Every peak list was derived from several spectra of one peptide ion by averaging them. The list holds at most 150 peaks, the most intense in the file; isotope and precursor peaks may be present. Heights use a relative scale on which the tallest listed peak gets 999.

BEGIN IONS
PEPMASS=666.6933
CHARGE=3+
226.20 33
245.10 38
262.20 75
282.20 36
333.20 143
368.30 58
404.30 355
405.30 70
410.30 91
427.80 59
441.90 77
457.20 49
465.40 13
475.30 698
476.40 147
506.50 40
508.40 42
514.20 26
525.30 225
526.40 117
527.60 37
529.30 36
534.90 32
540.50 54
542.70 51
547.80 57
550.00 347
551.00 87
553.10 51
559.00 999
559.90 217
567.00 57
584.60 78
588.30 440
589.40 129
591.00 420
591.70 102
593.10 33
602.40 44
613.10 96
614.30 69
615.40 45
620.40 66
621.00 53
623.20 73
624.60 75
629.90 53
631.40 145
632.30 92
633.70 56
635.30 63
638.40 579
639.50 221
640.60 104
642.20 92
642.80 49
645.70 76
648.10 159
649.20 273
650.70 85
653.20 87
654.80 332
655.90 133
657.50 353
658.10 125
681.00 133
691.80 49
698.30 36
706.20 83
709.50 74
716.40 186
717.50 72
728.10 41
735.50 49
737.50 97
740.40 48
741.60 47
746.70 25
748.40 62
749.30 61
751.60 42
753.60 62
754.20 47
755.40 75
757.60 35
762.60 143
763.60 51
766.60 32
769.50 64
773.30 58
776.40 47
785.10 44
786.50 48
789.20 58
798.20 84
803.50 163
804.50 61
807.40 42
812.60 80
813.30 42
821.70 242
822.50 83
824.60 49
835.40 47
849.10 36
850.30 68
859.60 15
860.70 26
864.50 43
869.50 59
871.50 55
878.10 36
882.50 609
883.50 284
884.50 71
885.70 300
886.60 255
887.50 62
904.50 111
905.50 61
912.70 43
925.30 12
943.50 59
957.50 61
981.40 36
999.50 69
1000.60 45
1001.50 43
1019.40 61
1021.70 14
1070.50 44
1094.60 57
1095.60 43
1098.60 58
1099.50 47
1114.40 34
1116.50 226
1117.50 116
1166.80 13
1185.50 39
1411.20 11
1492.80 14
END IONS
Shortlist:
- IDKPALPFPDTSQLAAASR [99%]
Modifications: none; Monoisotopic mass: 1997.0582 Da; Backbone bonds with an ion: 14 of 18; From protein: L-2-aminoadipate reductase (lys1, P40976); Location: 853-871; Organism: Schizosaccharomyces pombe; Order not shown by the fragments: I1-D2, P4-A5, P9-D10, S18-R19
Interpreted peaks:
m/z 245.10: y2-NH3
m/z 262.20: y2
m/z 333.20: y3
m/z 404.30: y4
m/z 405.30: y4 M+1
m/z 457.20: y5-H2O
m/z 475.30: y5
m/z 476.40: y5 M+1
m/z 525.30: b5
m/z 547.80: b10++
m/z 550.00: y11-H2O++
m/z 559.00: y11++
m/z 588.30: y6
m/z 589.40: y6 M+1
m/z 591.00: y17+++
m/z 620.40: b6-H2O
m/z 638.40: b6
m/z 639.50: b6 M+1
m/z 642.20: b12++
m/z 681.00: y13++
m/z 706.20: b13++
m/z 716.40: y7
m/z 735.50: b7
m/z 737.50: y14++
m/z 762.60: b14++
m/z 798.20: b15++
m/z 803.50: y8
m/z 804.50: y8 M+1
m/z 821.70: y16++
m/z 864.50: b8-H2O
m/z 882.50: b8
m/z 883.50: b8 M+1
m/z 885.70: y17++
m/z 904.50: y9
m/z 905.50: y9 M+1
m/z 1094.60: b10
m/z 1095.60: b10 M+1
m/z 1116.50: y11
m/z 1117.50: y11 M+1

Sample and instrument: The specimen is from Schizosaccharomyces pombe. Spectra were acquired by CID fragmentation. Fragment m/z values are accurate only to about 0.5.